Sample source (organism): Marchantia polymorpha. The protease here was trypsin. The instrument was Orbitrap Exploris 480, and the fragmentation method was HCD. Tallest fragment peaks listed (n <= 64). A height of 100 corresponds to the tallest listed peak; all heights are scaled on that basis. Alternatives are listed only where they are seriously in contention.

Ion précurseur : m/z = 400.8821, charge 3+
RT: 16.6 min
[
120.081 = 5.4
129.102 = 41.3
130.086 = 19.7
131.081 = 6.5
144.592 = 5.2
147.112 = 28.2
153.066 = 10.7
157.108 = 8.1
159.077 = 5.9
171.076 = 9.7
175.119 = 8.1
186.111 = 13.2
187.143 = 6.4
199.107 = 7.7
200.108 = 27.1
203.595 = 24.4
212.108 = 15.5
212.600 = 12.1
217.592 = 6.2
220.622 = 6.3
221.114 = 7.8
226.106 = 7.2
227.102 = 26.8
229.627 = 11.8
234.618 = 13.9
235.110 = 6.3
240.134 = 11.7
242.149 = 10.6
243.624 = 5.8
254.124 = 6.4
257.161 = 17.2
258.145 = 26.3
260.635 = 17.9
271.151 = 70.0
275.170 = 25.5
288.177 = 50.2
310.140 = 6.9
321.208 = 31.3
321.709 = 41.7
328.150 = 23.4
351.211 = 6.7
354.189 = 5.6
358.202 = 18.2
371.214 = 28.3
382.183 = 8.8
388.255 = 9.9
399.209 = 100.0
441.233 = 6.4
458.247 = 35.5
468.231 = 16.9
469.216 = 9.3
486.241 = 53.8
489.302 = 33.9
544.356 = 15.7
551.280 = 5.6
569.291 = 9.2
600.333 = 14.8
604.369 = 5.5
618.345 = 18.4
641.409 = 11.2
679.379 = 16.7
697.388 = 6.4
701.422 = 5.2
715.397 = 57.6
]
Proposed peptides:
1. RNQSPETLQK (prob. 99%)
Mods: none
Molecular formula: C49H85N17O18
Calculated mass: 1199.6258 Da
Share of listed intensity explained: 67%
Protein match: DNA topoisomerase I (AXG93_1247s1150, A0A176WPS1)
Residues: 936-945
Observed mass: 1199.624 Da
Order not fixed by the main ion series: R1-N2
Marked peaks: y1-H2O = 129.102, y1-NH3 = 130.086, y1 = 147.112, int. PE-CO = 199.107, b3++ = 200.108, int. PE = 227.102, b4-H2O++ = 234.618, b4-NH3++ = 235.110, int. LQ = 242.149, b4++ = 243.624, b2-NH3 = 254.124, y2-H2O = 257.161, y2-NH3 = 258.145, b2 = 271.151, y2 = 275.170, int. PET-H2O = 310.140, int. PET = 328.150, y6++ = 358.202, a3 = 371.214, b3-NH3 = 382.183, y3 = 388.255, b3 = 399.209, int. PETL = 441.233, a4 = 458.247, b4-H2O = 468.231, b4-NH3 = 469.216, b4 = 486.241, y4 = 489.302, int. PETLQ = 569.291, y5-H2O = 600.333, y5 = 618.345, y6-H2O = 697.388, y6 = 715.397